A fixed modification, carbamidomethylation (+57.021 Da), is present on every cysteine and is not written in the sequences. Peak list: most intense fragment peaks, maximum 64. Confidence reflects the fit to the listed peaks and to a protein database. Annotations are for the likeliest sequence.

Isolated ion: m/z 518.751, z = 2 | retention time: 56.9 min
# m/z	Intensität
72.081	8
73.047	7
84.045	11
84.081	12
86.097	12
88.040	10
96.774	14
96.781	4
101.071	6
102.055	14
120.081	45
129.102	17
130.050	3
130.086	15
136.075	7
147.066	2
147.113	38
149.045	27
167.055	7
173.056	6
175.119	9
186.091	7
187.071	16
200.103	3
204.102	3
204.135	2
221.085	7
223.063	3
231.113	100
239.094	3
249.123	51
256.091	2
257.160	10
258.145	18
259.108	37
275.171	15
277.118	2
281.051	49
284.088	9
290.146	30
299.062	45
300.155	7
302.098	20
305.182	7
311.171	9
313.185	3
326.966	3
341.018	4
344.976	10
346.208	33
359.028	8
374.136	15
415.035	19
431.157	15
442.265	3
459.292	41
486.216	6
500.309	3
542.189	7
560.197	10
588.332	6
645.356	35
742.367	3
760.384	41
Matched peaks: {"147.113": "y1 +K", "275.171": "y2 +Q", "346.208": "y3 +A", "459.292": "y4 +L", "588.332": "y5 +E", "645.356": "y6 +G", "760.384": "y7 +D", "277.118": "b2 +EF", "129.102": "y1-H2O", "130.086": "y1-NH3", "257.160": "y2-H2O", "258.145": "y2-NH3", "442.265": "y4-NH3", "742.367": "y7-H2O", "259.108": "b2-H2O", "374.136": "b3-H2O", "431.157": "b4-H2O", "560.197": "b5-H2O", "102.055": "a1", "249.123": "a2", "173.056": "internal-DG", "187.071": "internal-GE", "200.103": "internal-AQ", "284.088": "internal-DGE-H2O", "300.155": "internal-GEL", "302.098": "internal-DGE", "313.185": "internal-LAQ", "84.045": "E-H2O immonium", "84.081": "K-NH3 immonium", "86.097": "L/I immonium", "88.040": "D immonium", "101.071": "Q immonium", "120.081": "F immonium"}
Likeliest peptide: EFDGELAQK
Est. probability: 0.99
Other possibilities: none
Explained intensity: 58%
Backbone bonds with an ion: 7 of 8
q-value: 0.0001
Taxon: Escherichia coli
Neutral mass: 1035.487 Da

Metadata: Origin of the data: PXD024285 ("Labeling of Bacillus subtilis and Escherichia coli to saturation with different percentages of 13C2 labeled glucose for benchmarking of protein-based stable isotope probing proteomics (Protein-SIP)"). The study's record names Escherichia coli and Bacillus subtilis subsp. subtilis 6051-HGW. Proteolysis: trypsin. Instrument: Q Exactive Plus (fragmentation by HCD).